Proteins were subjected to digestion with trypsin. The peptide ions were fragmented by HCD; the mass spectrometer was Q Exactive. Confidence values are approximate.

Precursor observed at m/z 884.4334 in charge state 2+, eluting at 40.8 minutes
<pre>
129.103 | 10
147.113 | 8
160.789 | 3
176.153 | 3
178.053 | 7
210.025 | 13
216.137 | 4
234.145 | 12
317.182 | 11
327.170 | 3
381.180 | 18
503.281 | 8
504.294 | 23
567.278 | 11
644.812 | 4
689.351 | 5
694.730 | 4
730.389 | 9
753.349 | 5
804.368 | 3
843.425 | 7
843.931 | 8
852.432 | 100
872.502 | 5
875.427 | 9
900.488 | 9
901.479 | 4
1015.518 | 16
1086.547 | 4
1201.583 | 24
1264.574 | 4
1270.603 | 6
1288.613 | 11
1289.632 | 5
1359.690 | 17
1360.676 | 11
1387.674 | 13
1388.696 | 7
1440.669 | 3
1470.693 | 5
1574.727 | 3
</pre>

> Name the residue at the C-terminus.
K, that is, lysine.

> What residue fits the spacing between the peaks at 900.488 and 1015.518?
With a residue mass of 115.027, aspartate (D) matches the gap of 115.030.

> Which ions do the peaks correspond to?
129.103 = y1-H2O | 147.113 = y1 | 216.137 = y2-H2O | 234.145 = y2 | 317.182 = y3-CH4SO | 381.180 = y3 | 503.281 = y5-CH4SO | 504.294 = b4 | 567.278 = y5 | 644.812 = b12²⁺ | 689.351 = y7-CH4SO | 730.389 = b6 | 753.349 = y7 | 804.368 = y8-CH4SO | 852.432 = prec-CH4SO²⁺ | 872.502 = a8 | 875.427 = prec-H2O²⁺ | 900.488 = b8 | 1015.518 = b9 | 1086.547 = b10 | 1201.583 = b11 | 1264.574 = y12 | 1270.603 = b12-H2O | 1288.613 = b12 | 1359.690 = a13 | 1387.674 = b13

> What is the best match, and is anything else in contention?
RYALPEGIDADSVM(ox)SK, probability 0.99

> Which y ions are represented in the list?
y1, y2, y3, y5, y7 and y12.

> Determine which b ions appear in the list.
b4, b6, b8, b9, b10, b11, b12 and b13.

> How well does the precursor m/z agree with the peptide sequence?
Calc. m/z 884.4327, error +0.8 ppm.